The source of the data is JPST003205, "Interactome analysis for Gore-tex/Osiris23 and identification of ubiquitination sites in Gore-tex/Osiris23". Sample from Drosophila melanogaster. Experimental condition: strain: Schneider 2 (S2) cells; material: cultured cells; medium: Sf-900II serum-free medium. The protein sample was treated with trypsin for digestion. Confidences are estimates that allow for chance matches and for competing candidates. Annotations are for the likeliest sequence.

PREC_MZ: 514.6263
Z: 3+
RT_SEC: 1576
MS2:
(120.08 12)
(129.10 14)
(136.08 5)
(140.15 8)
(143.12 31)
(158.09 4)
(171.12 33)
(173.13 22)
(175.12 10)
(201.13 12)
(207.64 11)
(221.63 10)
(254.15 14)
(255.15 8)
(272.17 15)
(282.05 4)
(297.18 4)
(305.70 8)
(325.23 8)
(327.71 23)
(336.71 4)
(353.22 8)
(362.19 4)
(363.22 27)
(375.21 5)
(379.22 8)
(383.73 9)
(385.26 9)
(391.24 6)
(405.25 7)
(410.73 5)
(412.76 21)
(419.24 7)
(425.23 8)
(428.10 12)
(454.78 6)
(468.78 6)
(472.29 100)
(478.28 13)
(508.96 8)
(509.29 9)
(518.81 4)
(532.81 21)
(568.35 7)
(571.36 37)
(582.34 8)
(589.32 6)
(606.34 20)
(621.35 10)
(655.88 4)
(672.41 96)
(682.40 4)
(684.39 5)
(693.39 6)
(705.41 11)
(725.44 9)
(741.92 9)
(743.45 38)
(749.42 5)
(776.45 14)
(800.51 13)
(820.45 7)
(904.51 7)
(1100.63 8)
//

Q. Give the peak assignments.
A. y1 at 175.12, y3 at 379.22, y4 at 478.28, y5 at 606.34, y6 at 705.41, y7 at 776.45, y8 at 904.51, y10 at 1100.63, y12++ at 693.39, b3++ at 221.63, b6++ at 383.73, b7++ at 419.24, b8++ at 468.78, b9++ at 532.81, b10++ at 582.34, b11++ at 655.88, b12++ at 684.39, y1-NH3 at 158.09, y3-NH3 at 362.19, y5-NH3 at 589.32, b3-NH3 at 425.23, b5-NH3 at 621.35, b6-NH3 at 749.42, b6-NH3++ at 375.21, b7-NH3 at 820.45, b7-NH3++ at 410.73, precursor-NH3+++ at 508.96, immonium F at 120.08, precursor-NH3+++ iso1 at 509.29

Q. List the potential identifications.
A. RREPVQAVQVFGR
Match confidence: secure